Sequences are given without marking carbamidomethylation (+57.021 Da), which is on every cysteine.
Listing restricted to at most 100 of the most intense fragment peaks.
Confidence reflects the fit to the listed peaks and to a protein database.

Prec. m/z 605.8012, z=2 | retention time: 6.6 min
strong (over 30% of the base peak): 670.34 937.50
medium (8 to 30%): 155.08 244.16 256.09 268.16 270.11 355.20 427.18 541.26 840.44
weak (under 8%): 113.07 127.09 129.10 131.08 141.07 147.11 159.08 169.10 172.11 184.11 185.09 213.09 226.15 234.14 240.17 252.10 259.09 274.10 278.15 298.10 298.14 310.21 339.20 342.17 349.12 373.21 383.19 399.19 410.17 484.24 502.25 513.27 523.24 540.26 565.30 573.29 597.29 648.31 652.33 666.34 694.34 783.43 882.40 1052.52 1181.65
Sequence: ASDPGLPAEEPK, 0.99
Modifications: none | Molecular formula: C52H83N13O20 | Calculated mass: 1209.5877 Da | Intensity explained: 91% | Bond coverage: 10 of 11 | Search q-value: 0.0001 | Precursor neutral mass: 1209.588 Da | Residues whose order the peaks leave open: A1-S2
Peaks accounted for: PG-CO internal (127.09); y1-H2O (129.10); a2 (131.08); b2-H2O (141.07); y1 (147.11); PG internal (155.08); b2 (159.08); PA internal (169.10); DP-CO internal (185.09); DP internal (213.09); y2-H2O (226.15); y2 (244.16); b3-H2O (256.09); EE internal (259.09); PGL internal (268.16); DPG internal (270.11); b3 (274.10); PAE internal (298.14); GLPA internal (339.20); y3-H2O (355.20); y3 (373.21); DPGL internal (383.19); b5-H2O (410.17); PAEE internal (427.18); y4-H2O (484.24); y4 (502.25); a6 (513.27); b6-H2O (523.24); b6 (541.26); PGLPAE internal (565.30); y5 (573.29); parent-NH3++ (597.29); y6-H2O (652.33); y6 (670.34); y7 (783.43); y8 (840.44); y9 (937.50); y10 (1052.52)

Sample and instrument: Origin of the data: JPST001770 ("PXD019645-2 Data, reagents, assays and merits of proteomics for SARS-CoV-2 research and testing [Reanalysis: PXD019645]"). Proteins were subjected to digestion with trypsin. The spectra were recorded on Orbitrap Fusion Lumos.